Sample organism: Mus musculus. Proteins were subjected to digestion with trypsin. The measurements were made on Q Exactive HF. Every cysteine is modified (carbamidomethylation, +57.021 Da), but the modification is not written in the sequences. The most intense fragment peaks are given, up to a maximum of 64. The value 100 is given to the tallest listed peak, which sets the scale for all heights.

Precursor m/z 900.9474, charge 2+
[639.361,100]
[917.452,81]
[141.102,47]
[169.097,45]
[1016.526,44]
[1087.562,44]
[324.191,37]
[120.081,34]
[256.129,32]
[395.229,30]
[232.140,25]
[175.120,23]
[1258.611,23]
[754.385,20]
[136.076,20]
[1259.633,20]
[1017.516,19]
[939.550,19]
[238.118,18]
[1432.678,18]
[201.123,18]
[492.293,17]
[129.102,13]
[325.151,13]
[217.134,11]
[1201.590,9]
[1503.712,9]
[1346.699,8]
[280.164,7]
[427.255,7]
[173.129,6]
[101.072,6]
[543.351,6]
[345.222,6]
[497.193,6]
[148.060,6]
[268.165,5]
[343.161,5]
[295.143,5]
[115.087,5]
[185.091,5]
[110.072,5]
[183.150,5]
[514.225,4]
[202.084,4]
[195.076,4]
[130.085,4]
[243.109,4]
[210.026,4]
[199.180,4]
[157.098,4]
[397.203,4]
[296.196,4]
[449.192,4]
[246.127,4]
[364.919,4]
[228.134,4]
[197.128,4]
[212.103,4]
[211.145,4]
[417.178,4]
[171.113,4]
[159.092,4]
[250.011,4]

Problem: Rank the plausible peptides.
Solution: {"LSPASSGNAVYDFFIGR": "99%"}

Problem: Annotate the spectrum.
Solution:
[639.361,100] y5
[917.452,81] y7
[141.102,47] int. PA-CO
[169.097,45] int. PA
[1016.526,44] y8
[1087.562,44] y9
[324.191,37] ?
[120.081,34] F immonium
[256.129,32] int. SPA
[395.229,30] ?
[232.140,25] y2
[175.120,23] y1
[1258.611,23] y11
[754.385,20] y6
[136.076,20] Y immonium
[1259.633,20] ?
[1017.516,19] ?
[939.550,19] ?
[238.118,18] int. SPA-H2O
[1432.678,18] y13
[201.123,18] b2
[492.293,17] y4
[129.102,13] ?
[325.151,13] ?
[217.134,11] ?
[1201.590,9] y10
[1503.712,9] y14
[1346.699,8] ?
[280.164,7] b3-H2O
[427.255,7] ?
[173.129,6] a2
[101.072,6] ?
[543.351,6] ?
[345.222,6] y3
[497.193,6] ?
[148.060,6] ?
[268.165,5] ?
[343.161,5] int. SPAS
[295.143,5] int. FF
[115.087,5] ?
[185.091,5] int. SP
[110.072,5] ?
[183.150,5] ?
[514.225,4] int. PASSGN
[202.084,4] ?
[195.076,4] ?
[130.085,4] ?
[243.109,4] int. GNA
[210.026,4] ?
[199.180,4] ?
[157.098,4] int. SP-CO
[397.203,4] ?
[296.196,4] ?
[449.192,4] ?
[246.127,4] ?
[364.919,4] ?
[228.134,4] ?
[197.128,4] ?
[212.103,4] ?
[211.145,4] ?
[417.178,4] ?
[171.113,4] int. AV
[159.092,4] ?
[250.011,4] ?

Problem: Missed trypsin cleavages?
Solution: No site was missed.